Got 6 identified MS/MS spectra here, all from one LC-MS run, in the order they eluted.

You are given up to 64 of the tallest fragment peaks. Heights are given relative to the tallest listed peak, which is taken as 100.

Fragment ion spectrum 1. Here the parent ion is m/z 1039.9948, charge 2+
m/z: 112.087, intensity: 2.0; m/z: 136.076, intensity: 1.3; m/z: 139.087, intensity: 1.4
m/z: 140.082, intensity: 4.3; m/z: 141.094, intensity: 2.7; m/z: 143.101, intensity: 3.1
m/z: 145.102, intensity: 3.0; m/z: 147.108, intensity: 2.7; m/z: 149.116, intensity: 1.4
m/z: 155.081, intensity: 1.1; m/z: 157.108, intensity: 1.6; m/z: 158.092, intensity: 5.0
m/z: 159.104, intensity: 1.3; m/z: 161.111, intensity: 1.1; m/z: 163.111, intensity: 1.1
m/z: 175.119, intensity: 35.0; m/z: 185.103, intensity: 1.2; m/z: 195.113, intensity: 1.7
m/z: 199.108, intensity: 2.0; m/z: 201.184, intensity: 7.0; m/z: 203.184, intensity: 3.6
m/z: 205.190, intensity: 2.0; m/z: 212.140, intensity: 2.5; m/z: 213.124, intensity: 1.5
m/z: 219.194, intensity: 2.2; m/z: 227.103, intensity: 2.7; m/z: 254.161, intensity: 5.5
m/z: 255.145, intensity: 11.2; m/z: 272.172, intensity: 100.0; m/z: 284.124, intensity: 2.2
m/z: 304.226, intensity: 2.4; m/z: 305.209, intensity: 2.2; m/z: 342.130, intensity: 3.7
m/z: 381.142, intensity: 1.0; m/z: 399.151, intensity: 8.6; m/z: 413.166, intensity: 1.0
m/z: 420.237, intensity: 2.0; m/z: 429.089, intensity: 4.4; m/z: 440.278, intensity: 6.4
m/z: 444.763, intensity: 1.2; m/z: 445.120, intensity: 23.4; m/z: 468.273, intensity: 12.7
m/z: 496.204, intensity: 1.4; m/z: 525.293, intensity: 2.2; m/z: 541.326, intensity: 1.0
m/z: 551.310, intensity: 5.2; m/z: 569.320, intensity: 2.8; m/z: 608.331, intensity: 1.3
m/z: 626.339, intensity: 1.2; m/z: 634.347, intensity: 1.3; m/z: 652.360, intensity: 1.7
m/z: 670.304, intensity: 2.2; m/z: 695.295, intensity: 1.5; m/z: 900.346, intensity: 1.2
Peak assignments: y1 +R = 175.12 | y2 +P = 272.17 | y6 = 670.30 | b1 +(+304.21)-Y = 468.27 | b2 +T = 569.32 | y1-H2O = 157.11 | y1-NH3 = 158.09 | y2-H2O = 254.16 | y2-NH3 = 255.15 | b2-H2O = 551.31 | b3-H2O = 652.36 | a1 = 440.28 | a2 = 541.33 | PG internal = 155.08 | TP internal = 199.11 | PE internal = 227.10 | EPG internal = 284.12 | PED internal = 342.13 | PGED internal = 399.15 | PEDA internal = 413.17 | PGEDP internal = 496.20 | immonium R-NH3 = 112.09 | immonium Y = 136.08 | intact tag = 305.21
Proposed peptide: (+304.21)-YTTPEDATPEPGEDPR [good]
Elemental formula: C82[13C]7H135N22[15N]O34
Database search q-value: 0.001
Order not shown by the fragments: T3-E10, P11-D14

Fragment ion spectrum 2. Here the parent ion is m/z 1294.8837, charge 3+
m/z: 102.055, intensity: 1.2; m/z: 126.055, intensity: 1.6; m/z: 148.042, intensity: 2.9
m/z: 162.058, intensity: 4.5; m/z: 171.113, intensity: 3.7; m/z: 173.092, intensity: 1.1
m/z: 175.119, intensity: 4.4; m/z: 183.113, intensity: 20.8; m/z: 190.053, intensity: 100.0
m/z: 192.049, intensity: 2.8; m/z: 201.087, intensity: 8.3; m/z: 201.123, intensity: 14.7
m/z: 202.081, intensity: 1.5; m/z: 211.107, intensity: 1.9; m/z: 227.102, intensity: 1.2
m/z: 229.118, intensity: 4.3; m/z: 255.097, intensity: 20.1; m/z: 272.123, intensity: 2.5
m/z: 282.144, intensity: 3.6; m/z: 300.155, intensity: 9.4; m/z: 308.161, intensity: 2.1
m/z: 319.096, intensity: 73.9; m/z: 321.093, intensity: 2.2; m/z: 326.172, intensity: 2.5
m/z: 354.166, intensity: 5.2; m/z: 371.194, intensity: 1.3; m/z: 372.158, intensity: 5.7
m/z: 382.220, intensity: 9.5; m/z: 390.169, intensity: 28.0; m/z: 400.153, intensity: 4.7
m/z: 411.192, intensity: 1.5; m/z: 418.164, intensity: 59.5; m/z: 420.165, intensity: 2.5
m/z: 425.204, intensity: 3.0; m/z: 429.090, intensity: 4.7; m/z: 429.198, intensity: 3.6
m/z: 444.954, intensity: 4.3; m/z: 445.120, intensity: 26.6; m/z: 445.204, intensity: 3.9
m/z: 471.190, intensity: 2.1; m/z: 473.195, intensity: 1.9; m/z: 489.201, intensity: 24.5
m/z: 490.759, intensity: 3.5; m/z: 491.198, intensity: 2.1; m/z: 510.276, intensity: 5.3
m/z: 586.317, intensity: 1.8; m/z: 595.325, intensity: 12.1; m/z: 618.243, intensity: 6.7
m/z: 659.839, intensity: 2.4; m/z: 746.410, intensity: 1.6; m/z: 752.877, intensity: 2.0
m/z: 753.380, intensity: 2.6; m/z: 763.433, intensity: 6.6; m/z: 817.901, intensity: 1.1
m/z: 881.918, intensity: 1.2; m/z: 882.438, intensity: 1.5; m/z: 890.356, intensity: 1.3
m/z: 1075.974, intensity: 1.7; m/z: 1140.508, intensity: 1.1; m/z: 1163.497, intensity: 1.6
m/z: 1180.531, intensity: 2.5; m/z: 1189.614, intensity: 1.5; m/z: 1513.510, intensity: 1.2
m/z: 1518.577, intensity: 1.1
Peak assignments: y1 +R = 175.12 | y4 +PHT = 510.28 | y6 +PR = 763.43 | y6^2 = 382.22 | y10^2 = 595.33 | y13^2 +GEE = 752.88 | y15^2 +EE = 881.92 | b1 +(+42.01)-M(+15.99) = 190.05 | b2 +E = 319.10 | b3 +V = 418.16 | b4 +A = 489.20 | b5 +E = 618.24 | b8 +ANS = 890.36 | y6-NH3 = 746.41 | y10-H2O^2 = 586.32 | b2-CH4SO = 255.10 | b3-CH4SO = 354.17 | b3-H2O = 400.15 | b4-CH4SO = 425.20 | b4-H2O = 471.19 | a1 = 162.06 | a3 = 390.17 | VA internal = 171.11 | AE-CO internal = 173.09 | IS-H2O internal = 183.11 | AE internal = 201.09 | IS internal = 201.12 | NS internal = 202.08 | EV-H2O internal = 211.11 | EP internal = 227.10 | EV internal = 229.12 | AEA internal = 272.12 | EVA-H2O internal = 282.14 | EVA internal = 300.16 | VAEA internal = 371.19 | EVAE internal = 429.20 | immonium E = 102.06 | y13^2 iso1 = 753.38
Proposed peptide: (+42.01)-M(+15.99)EVAEANSPTEEEEEEEEEEGEEPISEPRPHTR [good]
Elemental formula: C157H240N42O71S
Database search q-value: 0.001
Order not shown by the fragments: A6-S8, P9-E18, G21-E23, P24-E27, P28-R29, P30-T32

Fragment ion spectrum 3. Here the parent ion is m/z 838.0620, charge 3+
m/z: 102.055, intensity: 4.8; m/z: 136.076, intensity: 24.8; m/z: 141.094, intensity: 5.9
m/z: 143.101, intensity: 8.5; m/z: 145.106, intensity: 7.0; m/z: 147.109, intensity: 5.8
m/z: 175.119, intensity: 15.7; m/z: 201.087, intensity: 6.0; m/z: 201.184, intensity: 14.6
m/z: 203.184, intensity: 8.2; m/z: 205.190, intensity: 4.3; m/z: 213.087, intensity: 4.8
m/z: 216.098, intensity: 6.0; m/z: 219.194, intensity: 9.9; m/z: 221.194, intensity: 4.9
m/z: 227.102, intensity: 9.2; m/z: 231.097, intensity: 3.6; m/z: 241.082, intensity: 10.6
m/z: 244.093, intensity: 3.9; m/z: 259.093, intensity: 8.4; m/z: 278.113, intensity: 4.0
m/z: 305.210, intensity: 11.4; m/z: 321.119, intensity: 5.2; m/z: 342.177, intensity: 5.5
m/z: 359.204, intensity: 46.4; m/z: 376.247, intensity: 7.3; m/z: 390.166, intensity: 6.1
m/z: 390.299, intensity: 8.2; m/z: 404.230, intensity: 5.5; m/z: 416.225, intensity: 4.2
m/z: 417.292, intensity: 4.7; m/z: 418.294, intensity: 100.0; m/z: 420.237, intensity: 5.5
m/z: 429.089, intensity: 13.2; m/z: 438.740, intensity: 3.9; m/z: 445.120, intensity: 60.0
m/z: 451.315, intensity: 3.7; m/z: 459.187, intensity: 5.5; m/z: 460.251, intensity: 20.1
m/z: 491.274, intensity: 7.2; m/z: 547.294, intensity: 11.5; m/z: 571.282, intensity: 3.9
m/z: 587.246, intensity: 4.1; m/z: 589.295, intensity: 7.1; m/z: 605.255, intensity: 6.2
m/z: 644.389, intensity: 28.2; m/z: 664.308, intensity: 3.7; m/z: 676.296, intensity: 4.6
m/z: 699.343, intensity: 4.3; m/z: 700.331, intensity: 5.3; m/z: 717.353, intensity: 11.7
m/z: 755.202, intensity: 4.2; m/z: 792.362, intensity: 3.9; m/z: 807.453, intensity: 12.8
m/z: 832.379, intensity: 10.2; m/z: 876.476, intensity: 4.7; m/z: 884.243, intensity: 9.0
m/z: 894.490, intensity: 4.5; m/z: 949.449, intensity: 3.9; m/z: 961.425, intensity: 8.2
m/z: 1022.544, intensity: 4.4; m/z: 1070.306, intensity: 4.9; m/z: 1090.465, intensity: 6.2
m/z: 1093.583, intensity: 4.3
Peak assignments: y1 +R = 175.12 | y3 +PS = 359.20 | y4 +T = 460.25 | y5 +E = 589.30 | y6 +Q = 717.35 | y7 +D = 832.38 | y8 +E = 961.43 | y9 +E = 1090.47 | b1 +(+304.21)-L = 418.29 | b3 +PE = 644.39 | b4 +Y = 807.45 | b5 +S = 894.49 | b6 +Q = 1022.54 | b7 +A = 1093.58 | y3-NH3 = 342.18 | y5-H2O = 571.28 | y6-H2O = 699.34 | y6-NH3 = 700.33 | b5-H2O = 876.48 | a1 = 390.30 | AE internal = 201.09 | ET-H2O internal = 213.09 | SQ internal = 216.10 | PE internal = 227.10 | ET internal = 231.10 | EE-H2O internal = 241.08 | DQ internal = 244.09 | EE internal = 259.09 | PEY internal = 390.17 | PEYSQ internal = 605.26 | PEYSQA internal = 676.30 | immonium E = 102.06 | immonium Y = 136.08 | intact tag = 305.21
Proposed peptide: (+304.21)-LPEYSQAAEEEEDQETPSR [firm]
Elemental formula: C98[13C]7H162N27[15N]O43
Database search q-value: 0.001
Order not shown by the fragments: P2-E3, A8-E10, P17-S18

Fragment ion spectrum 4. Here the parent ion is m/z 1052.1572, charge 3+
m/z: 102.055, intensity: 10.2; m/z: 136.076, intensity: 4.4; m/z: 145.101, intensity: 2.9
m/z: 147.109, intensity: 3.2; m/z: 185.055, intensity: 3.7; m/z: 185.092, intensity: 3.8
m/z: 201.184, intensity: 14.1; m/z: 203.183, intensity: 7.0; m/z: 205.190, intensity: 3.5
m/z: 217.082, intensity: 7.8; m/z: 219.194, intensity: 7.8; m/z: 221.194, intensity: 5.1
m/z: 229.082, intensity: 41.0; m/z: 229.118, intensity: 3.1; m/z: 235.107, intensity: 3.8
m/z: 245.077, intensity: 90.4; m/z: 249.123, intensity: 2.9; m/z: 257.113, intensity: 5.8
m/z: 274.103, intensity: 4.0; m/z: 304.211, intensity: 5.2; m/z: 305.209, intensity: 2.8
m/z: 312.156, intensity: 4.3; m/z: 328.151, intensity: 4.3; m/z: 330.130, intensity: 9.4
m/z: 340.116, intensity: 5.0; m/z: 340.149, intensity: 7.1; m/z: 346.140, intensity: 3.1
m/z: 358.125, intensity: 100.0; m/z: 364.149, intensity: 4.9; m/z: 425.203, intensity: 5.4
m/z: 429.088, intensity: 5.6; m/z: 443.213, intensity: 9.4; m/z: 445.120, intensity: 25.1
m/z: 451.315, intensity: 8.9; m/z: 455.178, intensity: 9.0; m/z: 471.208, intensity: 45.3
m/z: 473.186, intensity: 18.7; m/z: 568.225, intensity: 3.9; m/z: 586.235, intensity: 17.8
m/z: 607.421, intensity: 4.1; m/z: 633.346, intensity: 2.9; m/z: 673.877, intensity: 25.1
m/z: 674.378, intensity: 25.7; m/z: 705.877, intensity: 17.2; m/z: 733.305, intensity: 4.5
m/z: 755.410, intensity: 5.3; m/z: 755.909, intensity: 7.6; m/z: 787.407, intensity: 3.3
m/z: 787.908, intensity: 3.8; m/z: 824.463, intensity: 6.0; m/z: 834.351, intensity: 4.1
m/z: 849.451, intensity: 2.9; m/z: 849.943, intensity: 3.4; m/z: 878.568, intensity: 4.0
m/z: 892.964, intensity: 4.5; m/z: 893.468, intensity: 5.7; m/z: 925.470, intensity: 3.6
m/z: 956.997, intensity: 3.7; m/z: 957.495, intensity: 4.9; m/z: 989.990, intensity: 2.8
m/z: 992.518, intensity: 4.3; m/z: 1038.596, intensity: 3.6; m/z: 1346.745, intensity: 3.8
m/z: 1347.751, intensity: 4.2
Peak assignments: y1 +K(+304.21) = 451.32 | y2 +R = 607.42 | y2^2 = 304.21 | y5 +SAL = 878.57 | y6 +C(+57.02) = 1038.60 | y9^2 +PM(+15.99)Q = 705.88 | y10^2 +Y = 787.41 | b2 +(+42.01)-AD = 229.08 | b3 +E = 358.13 | b4 +I = 471.21 | b5 +D = 586.24 | b6 +F = 733.31 | b7 +T = 834.35 | y9-CH4SO = 1346.75 | y9-CH4SO^2 = 673.88 | y10-CH4SO^2 = 755.41 | b3-H2O = 340.12 | b5-H2O = 568.23 | a3 = 330.13 | a4 = 443.21 | DE-CO internal = 217.08 | ID internal = 229.12 | DE internal = 245.08 | FT internal = 249.12 | TGD internal = 274.10 | DFT-H2O internal = 346.14 | DFT internal = 364.15 | DEID internal = 473.19 | immonium E = 102.06 | immonium Y = 136.08 | intact tag = 305.21 | y9-CH4SO^2 iso1 = 674.38 | y10-CH4SO^2 iso1 = 755.91 | y10^2 iso1 = 787.91 | y9-CH4SO iso1 = 1347.75
Proposed peptide: (+42.01)-ADEIDFTTGDAGASSTYPM(+15.99)QC(+57.02)SALRK(+304.21) [good]
Elemental formula: C125[13C]7H208N35[15N]O49S2
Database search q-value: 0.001
Order not shown by the fragments: A1-D2, T8-T16, P18-Q20, S22-L24

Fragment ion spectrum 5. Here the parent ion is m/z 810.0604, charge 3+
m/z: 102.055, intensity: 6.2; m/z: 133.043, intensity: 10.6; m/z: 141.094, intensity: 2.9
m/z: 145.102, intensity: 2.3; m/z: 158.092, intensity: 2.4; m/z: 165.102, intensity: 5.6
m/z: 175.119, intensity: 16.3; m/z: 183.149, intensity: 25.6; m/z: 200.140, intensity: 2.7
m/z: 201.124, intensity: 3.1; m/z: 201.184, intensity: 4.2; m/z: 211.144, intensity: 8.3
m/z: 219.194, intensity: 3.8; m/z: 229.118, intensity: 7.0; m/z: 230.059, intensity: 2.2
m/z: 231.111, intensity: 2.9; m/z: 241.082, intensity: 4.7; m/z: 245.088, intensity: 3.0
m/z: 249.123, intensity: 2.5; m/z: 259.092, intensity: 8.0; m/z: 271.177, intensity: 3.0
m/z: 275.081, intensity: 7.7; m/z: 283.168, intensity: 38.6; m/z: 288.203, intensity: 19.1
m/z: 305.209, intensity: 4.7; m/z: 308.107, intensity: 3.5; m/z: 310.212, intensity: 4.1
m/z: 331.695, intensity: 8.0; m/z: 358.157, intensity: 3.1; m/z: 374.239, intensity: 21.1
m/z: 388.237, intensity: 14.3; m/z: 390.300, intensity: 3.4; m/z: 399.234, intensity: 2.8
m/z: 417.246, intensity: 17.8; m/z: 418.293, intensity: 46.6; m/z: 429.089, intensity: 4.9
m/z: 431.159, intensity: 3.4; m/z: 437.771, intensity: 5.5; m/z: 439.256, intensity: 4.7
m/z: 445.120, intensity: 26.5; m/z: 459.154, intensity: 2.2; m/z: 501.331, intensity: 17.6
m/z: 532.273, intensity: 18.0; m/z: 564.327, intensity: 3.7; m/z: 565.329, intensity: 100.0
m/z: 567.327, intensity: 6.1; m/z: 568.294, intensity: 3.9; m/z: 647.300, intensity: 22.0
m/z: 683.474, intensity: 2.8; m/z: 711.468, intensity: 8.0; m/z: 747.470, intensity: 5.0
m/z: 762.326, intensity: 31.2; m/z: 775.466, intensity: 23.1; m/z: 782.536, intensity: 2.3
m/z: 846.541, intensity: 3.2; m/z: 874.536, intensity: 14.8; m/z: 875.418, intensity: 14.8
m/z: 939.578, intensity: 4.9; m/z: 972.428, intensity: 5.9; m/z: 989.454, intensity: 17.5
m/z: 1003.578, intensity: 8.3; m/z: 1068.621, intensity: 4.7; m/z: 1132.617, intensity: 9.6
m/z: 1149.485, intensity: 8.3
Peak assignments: y1 +R = 175.12 | y2 +L = 288.20 | y3 +E = 417.25 | y4 +D = 532.27 | y5 +D = 647.30 | y6 +D = 762.33 | y7 +L = 875.42 | y8 +N = 989.45 | y9 +C(+57.02) = 1149.49 | b1 +(+304.21)-L = 418.29 | b2 +M(+15.99) = 565.33 | b4 +PL = 775.47 | b5 +V = 874.54 | b6 +E = 1003.58 | b7 +E = 1132.62 | y1-NH3 = 158.09 | y2-NH3 = 271.18 | y3-H2O = 399.23 | y8-NH3 = 972.43 | b2-CH4SO = 501.33 | b4-CH4SO = 711.47 | b6-CH4SO = 939.58 | b7-CH4SO = 1068.62 | a1 = 390.30 | a4 = 747.47 | a5 = 846.54 | PL-CO internal = 183.15 | VE-CO internal = 201.12 | PL internal = 211.14 | VE internal = 229.12 | EE-H2O internal = 241.08 | EE internal = 259.09 | C(+57.02)N internal = 275.08 | FC(+57.02) internal = 308.11 | PLV internal = 310.21 | VEE internal = 358.16 | PLVE internal = 439.26 | PLVEE internal = 568.29 | immonium E = 102.06 | immonium C(cam) = 133.04 | intact tag = 305.21
Proposed peptide: (+304.21)-LM(+15.99)PLVEEFC(+57.02)NLDDDELR [firm]
Elemental formula: C97[13C]7H166N25[15N]O36S2
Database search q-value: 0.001
Order not shown by the fragments: P3-L4

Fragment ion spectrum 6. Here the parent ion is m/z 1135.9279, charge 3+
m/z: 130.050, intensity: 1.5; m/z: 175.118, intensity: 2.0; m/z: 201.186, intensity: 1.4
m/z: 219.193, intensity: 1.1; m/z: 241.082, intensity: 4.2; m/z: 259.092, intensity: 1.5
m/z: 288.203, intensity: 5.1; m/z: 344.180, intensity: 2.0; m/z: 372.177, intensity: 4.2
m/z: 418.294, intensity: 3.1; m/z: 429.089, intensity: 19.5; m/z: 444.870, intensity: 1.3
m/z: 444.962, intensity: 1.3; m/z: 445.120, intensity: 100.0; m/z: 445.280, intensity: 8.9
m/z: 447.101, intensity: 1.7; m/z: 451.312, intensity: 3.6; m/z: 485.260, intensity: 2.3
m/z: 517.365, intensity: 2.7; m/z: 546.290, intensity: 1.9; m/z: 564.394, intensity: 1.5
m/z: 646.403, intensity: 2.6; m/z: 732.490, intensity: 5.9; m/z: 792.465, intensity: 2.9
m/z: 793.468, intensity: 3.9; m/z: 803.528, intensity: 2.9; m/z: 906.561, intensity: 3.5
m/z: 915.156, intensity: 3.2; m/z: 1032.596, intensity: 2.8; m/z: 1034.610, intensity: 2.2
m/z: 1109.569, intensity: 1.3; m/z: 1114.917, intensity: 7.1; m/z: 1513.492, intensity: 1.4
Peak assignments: y1 +K(+304.21) = 451.31 | y2 +L = 564.39 | y4 +PA = 732.49 | y5 +A = 803.53 | y7 +ND = 1032.60 | b1 +(+304.21)-I = 418.29 | b2 +V = 517.37 | b3 +E = 646.40 | b4 +F = 793.47 | b5 +L = 906.56 | b6 +Q = 1034.61
Proposed peptide: (+304.21)-IVEFLQSFDEITAM(+15.99)TGDGVNDAPALK(+304.21) [good]
Elemental formula: C137[13C]14H241N35[15N]2O49S
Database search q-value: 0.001
Order not shown by the fragments: S7-V19, N20-D21, P23-A24

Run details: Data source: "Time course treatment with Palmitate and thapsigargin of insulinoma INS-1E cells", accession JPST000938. Biological source: Rattus rattus. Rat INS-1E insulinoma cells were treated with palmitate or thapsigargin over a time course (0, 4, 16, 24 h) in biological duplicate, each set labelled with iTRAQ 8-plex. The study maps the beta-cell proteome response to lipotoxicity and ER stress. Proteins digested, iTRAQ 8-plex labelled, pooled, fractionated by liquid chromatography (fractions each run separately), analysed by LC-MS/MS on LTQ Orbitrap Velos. Sample conditions: material: INS-1E insulinoma cells; strain: INS-1E. Cleavage enzyme: trypsin. Spectra were acquired by HCD fragmentation; the instrument was LTQ Orbitrap Velos.